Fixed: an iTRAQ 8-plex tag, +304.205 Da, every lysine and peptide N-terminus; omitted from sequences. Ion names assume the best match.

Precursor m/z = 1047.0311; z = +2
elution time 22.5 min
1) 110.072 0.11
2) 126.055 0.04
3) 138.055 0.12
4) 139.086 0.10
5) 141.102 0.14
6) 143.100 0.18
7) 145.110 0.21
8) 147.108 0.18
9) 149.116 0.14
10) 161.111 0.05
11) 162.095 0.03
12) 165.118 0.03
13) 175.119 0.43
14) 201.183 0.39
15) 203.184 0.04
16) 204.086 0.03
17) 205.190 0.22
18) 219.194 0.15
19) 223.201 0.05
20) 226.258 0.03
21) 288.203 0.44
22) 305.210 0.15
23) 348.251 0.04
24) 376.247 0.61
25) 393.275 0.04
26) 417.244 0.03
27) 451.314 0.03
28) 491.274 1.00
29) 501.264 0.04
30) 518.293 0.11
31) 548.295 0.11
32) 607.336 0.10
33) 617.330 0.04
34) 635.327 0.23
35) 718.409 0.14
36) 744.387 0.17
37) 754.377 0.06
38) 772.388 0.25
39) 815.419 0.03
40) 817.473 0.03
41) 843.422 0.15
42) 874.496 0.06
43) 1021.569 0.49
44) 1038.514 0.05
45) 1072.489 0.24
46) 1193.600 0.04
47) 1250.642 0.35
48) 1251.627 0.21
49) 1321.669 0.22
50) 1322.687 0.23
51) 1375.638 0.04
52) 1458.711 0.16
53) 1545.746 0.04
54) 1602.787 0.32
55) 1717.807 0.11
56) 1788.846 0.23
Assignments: 175.119: y1, 288.203: y2, 417.244: y3, 518.293: y4, 718.409: y6, 817.473: y7, 874.496: y8, 1021.569: y9, 1193.600: y11, 1250.642: y12, 1321.669: y13, 1458.711: y14, 1545.746: y15, 1602.787: y16, 1717.807: y17, 376.247: b1, 491.274: b2, 548.295: b3, 635.327: b4, 772.388: b5, 843.422: b6, 1072.489: b9, 1375.638: b12, 501.264: y4-NH3, 754.377: b5-H2O, 348.251: a1, 607.336: a4, 744.387: a5, 1038.514: precursor-NH3²⁺, 110.072: immonium H, 305.210: cleaved tag
Sequences that fit:
1. ADGSHAGGDFGVTVTELR, probability 0.99
Modified residues: only the fixed ones | Mass error: -0.7 ppm | Intensity explained: 68% | Bond coverage: 15 of 17 | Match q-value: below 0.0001 | Protein: Calcium-transporting ATPase (A0A3Q1EGS4) | Position in protein: 25-42 | Species: Acanthochromis polyacanthus | Stretches of unproven order: G8-D9, T13-V14

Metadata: Material from Acanthochromis polyacanthus was analysed. Sample details: material: whole brain; time: juvenile, 5 weeks old; extract: protein, tryptic peptides, SCX fractionated; mixed channels: control and elevated CO2 (short-term, long-term, inter-generational) for sensitive and tolerant parental phenotypes. Enzyme: trypsin. Instrument for these spectra: Q Exactive HF.